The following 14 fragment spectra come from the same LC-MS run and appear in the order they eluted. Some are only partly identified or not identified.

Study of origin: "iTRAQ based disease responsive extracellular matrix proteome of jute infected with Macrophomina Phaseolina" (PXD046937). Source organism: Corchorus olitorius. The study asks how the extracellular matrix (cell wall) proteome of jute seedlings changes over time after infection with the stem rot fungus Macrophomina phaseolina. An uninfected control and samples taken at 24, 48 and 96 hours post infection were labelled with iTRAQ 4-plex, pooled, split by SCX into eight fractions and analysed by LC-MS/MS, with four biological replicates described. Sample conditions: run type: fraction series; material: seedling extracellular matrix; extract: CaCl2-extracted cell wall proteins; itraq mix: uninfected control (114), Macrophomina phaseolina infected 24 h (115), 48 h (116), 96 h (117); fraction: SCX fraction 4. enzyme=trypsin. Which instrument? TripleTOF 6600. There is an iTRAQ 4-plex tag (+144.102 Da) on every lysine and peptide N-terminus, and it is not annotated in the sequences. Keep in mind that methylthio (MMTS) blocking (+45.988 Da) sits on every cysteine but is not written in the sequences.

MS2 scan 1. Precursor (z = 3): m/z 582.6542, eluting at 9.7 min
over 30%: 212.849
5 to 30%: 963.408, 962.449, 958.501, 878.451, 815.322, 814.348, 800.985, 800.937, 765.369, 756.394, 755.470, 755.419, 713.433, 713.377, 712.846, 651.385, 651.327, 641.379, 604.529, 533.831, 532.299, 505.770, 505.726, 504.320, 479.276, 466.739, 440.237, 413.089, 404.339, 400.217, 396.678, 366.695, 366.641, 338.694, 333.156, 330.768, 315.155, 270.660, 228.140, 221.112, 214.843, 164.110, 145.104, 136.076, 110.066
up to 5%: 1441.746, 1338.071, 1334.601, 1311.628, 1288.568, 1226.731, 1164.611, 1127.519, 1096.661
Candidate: TYNQNLINHVNK
Chance of being right: 0.99
Other possibilities: nothing close
Bonds covered: 6 of 11; Protein match: glucan endo-1,3-beta-D-glucosidase (COLO4_21320, A0A1R3IU39)
Assigned peaks: 136.076 imm Y | 504.320 y3 | 641.379 y4 | 651.327 b4 | 755.419 y5 | 765.369 b5 | 878.451 b6

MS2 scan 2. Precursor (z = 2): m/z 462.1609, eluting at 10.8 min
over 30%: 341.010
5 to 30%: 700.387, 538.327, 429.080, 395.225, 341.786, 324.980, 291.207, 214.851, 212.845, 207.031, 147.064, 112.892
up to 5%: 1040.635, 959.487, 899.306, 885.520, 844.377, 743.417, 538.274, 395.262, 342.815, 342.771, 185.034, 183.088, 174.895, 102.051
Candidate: no peptide assigned

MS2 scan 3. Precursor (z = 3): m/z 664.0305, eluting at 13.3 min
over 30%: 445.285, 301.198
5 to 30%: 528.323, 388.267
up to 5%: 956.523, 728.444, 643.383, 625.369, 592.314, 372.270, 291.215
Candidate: ASDYKFDFRSPPK
Chance of being right: 0.90
Other possibilities: nothing close
Bonds covered: 4 of 12
Assigned peaks: 291.215 y1 | 388.267 y2 | 592.314 y12 3+ | 728.444 y5

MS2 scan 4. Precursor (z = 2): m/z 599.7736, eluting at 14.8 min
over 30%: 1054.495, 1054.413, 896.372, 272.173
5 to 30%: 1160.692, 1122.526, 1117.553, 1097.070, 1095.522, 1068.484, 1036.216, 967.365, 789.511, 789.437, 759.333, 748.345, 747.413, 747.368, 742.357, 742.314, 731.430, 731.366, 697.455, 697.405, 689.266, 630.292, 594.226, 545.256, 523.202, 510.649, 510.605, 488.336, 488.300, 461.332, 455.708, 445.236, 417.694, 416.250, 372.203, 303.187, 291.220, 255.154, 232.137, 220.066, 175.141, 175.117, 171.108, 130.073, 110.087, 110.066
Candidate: SACAAFGEPR
Chance of being right: 0.99
Other possibilities: nothing close
Bonds covered: 6 of 9; Protein match: Thaumatin (COLO4_26902, A0A1R3HTK6)
Assigned peaks: 175.117 y1 | 232.137 b1 | 272.173 y2 | 523.202 b4 | 747.368 y7 | 896.372 y8

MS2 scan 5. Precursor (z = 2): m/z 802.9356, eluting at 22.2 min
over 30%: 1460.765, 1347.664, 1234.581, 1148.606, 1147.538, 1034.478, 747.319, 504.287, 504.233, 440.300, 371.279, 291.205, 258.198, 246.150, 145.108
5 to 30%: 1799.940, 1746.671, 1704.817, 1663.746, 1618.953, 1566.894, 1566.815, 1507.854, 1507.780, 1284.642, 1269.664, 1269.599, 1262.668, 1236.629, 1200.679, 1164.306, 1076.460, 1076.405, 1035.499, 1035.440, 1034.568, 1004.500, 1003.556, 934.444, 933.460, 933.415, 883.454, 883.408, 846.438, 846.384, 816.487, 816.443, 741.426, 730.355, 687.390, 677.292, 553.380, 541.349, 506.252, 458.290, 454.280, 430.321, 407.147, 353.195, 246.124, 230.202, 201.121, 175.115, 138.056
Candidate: LLSITSVAGDEEAR
Chance of being right: 0.99
Other possibilities: nothing close
Bonds covered: 10 of 13; Protein match: Proteinase inhibitor I3, Kunitz legume (COLO4_17376, A0A1R3JCZ4)
Assigned peaks: 145.108 tag ion | 175.115 y1 | 230.202 a1 | 246.150 y2 | 258.198 b1 | 371.279 b2 | 430.321 a3 | 440.300 b3-H2O | 504.233 y4 | 553.380 b4-H2O | 747.319 y7 | 846.384 y8 | 933.415 y9 | 1034.478 y10 | 1147.538 y11 | 1234.581 y12 | 1347.664 y13

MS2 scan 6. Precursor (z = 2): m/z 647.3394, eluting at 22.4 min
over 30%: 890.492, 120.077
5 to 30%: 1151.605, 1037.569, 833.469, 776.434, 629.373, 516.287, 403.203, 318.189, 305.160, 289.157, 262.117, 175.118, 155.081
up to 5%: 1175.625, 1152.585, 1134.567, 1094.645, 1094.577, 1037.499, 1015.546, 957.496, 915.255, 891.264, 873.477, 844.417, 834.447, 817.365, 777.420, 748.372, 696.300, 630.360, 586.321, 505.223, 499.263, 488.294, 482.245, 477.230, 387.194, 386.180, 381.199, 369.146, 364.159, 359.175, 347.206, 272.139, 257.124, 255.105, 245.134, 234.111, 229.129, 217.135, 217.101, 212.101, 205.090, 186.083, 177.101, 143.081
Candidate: no confident match

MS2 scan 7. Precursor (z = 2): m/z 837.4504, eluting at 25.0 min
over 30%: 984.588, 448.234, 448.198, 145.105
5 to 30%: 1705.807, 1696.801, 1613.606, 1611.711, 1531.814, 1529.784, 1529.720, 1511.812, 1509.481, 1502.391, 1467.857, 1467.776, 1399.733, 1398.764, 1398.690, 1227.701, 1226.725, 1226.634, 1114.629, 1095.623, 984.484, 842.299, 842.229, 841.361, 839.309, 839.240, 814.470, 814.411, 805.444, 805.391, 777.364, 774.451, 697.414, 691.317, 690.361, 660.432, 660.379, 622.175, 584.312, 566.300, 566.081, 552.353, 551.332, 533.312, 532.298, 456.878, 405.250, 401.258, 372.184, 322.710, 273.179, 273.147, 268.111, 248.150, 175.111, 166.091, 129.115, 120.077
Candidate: MGDIEPLTGSAGIIR
Chance of being right: 0.90
Other possibilities: nothing close
Bonds covered: 4 of 14
Assigned peaks: 129.115 imm R | 448.198 b3 | 774.451 y8 | 984.588 y10 | 1095.623 y11-H2O | 1226.725 y12 | 1398.764 y14

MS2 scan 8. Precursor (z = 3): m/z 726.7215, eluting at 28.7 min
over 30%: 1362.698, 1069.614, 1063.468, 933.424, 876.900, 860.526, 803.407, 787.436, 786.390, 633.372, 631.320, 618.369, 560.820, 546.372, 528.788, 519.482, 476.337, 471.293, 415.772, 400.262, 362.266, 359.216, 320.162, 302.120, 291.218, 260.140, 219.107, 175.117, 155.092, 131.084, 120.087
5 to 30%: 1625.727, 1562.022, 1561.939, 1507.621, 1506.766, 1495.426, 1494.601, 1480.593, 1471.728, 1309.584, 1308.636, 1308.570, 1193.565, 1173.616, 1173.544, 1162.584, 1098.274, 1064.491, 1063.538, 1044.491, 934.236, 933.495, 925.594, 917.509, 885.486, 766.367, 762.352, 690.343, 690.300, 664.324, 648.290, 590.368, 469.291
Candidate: VVGAFLEGGSAEENQAIAK
Chance of being right: 0.90
Other possibilities: nothing close
Bonds covered: 6 of 18; Protein match: monodehydroascorbate reductase (NADH) (COLO4_29787, A0A1R3HD85)
Assigned peaks: 291.218 y1 | 400.262 b3 | 471.293 b4 | 546.372 y4 | 618.369 b5 | 631.320 y11 2+ | 917.509 b8

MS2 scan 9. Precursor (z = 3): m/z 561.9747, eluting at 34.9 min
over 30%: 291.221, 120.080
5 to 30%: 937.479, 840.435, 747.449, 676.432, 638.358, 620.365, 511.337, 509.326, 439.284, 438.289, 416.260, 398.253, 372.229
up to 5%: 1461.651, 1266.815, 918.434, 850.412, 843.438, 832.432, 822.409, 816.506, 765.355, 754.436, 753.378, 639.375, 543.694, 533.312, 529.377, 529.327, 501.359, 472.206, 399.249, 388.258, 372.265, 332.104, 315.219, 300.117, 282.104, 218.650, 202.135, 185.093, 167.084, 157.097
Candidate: GLTIFAPSDEAFK
Chance of being right: 0.99
Other possibilities: nothing close
Bonds covered: 8 of 12; Protein match: FAS1 domain-containing protein (COLO4_12576, A0A1R3K0I2)
Assigned peaks: 120.080 imm F | 157.097 internal PS-CO | 167.084 internal PS-H2O | 185.093 internal PS | 315.219 b2 | 398.253 b3-H2O | 416.260 b3 | 438.289 y2 | 509.326 y3 | 511.337 b4-H2O | 620.365 y4-H2O | 638.358 y4 | 747.449 b6 | 753.378 y5 | 822.409 y6-H2O | 840.435 y6 | 937.479 y7

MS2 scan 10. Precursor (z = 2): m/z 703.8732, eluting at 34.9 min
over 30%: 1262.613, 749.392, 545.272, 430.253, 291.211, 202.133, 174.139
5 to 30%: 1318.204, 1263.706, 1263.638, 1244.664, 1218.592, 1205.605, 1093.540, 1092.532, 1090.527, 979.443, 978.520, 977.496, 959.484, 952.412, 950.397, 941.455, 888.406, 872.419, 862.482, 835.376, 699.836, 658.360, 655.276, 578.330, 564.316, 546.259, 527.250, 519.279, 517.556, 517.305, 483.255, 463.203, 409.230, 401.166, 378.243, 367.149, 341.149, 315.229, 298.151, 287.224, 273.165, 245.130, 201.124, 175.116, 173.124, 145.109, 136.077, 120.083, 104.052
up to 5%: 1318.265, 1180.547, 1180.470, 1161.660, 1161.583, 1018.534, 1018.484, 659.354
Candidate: GIDDIMTSLAAR
Chance of being right: 0.99
Other possibilities: nothing close
Bonds covered: 8 of 11; Protein match: Ferredoxin--NADP reductase, chloroplastic (COLO4_26135, A0A1R3HYF5)
Assigned peaks: 104.052 imm M | 145.109 tag ion | 174.139 a1 | 175.116 y1 | 202.133 b1 | 245.130 internal IM | 287.224 a2 | 517.305 y5 | 527.250 b4-H2O | 545.272 b4 | 658.360 b5 | 749.392 y7 | 862.482 y8 | 872.419 b7-H2O | 959.484 y9-H2O | 977.496 y9 | 1092.532 y10 | 1161.583 b10 | 1205.605 y11

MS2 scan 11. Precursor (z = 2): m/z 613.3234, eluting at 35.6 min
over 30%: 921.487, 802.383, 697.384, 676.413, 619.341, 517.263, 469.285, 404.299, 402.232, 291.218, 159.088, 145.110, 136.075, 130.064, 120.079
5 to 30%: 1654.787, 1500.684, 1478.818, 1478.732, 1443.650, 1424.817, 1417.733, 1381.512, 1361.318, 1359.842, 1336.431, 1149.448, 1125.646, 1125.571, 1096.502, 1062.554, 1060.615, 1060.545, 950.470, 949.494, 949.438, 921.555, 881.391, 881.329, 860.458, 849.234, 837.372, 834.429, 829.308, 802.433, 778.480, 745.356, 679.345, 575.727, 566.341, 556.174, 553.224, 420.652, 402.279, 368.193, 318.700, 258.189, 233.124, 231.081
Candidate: LPNPMYYIA
Chance of being right: 0.45
Other possibilities: nothing close
Assigned peaks: 136.075 imm Y | 145.110 tag ion | 258.189 b1 | 469.285 b3 | 566.341 b4 | 697.384 b5 | 860.458 b6

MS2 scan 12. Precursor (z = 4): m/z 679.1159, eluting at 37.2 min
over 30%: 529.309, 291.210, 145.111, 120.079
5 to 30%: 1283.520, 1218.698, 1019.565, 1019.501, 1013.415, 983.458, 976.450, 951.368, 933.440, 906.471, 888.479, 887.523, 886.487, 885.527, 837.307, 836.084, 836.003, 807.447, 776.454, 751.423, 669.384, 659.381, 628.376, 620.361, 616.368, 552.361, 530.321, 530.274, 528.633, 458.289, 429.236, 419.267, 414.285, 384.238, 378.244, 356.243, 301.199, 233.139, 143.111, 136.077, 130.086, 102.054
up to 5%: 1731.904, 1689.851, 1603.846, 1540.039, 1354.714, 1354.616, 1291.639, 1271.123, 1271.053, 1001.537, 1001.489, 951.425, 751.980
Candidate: VGLDVFEDEPYM[+15.9949]KPGLAEQK
Chance of being right: 0.85
Other possibilities: nothing close
Bonds covered: 7 of 19; Protein match: D-isomer specific 2-hydroxyacid dehydrogenase, NAD-binding protein (COLO4_17344, A0A1R3JD42)
Assigned peaks: 102.054 imm E | 120.079 imm F | 136.077 imm Y | 291.210 y1 | 301.199 b2 | 414.285 b3 | 419.267 y2 | 529.309 b4 | 628.376 b5 | 886.487 b7-H2O | 1001.489 b8-H2O | 1019.501 b8

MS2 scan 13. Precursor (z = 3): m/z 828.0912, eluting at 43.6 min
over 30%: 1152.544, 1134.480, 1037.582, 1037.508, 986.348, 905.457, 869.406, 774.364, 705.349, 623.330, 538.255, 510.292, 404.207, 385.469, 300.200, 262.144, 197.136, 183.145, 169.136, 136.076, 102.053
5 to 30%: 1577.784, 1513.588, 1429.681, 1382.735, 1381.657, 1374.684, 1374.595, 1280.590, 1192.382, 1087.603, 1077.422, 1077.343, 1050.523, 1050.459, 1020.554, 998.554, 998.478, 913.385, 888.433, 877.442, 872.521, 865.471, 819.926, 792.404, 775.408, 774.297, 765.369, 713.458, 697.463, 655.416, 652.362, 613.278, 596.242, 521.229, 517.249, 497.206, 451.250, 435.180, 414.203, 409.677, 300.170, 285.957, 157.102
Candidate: MQPFGSLPVTQDGDLTLFESR
Chance of being right: 0.90
Other possibilities: nothing close
Bonds covered: 10 of 20; Protein match: glutathione transferase (COLO4_38389, A0A1R3FVG0)
Assigned peaks: 102.053 imm E | 262.144 y2 | 404.207 b2 | 521.229 y4-NH3 | 538.255 y4 | 705.349 b5 | 774.364 b6-H2O | 865.471 y7 | 888.433 b7-NH3 | 905.457 b7 | 1037.508 y9 | 1152.544 y10 | 1280.590 y11 | 1381.657 y12 | 1577.784 y14

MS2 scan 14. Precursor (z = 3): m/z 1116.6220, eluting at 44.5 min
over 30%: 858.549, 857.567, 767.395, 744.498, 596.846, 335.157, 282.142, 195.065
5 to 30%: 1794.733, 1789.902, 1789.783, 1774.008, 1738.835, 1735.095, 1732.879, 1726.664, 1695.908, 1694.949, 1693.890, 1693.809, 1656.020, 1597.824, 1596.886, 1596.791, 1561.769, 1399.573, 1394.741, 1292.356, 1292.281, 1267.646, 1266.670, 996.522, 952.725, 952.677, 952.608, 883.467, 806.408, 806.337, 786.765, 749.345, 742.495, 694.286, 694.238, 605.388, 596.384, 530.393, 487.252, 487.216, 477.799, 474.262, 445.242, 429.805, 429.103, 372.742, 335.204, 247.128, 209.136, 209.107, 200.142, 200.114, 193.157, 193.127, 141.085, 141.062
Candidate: KIVDIPPSALAFNPTTGAGTIIDSGTVFTR
Chance of being right: 0.90
Other possibilities: nothing close
Bonds covered: 9 of 29; Protein match: Peptidase A1 (COLO4_20668, A0A1R3IXS2)
Assigned peaks: 372.742 b4 2+ | 530.393 b2 | 605.388 b9 2+ | 744.498 b4 | 767.395 y7 | 857.567 b5 | 1266.670 y12 | 1394.741 y14 | 1596.791 y16 | 1693.890 y17 | 1789.902 y18-H2O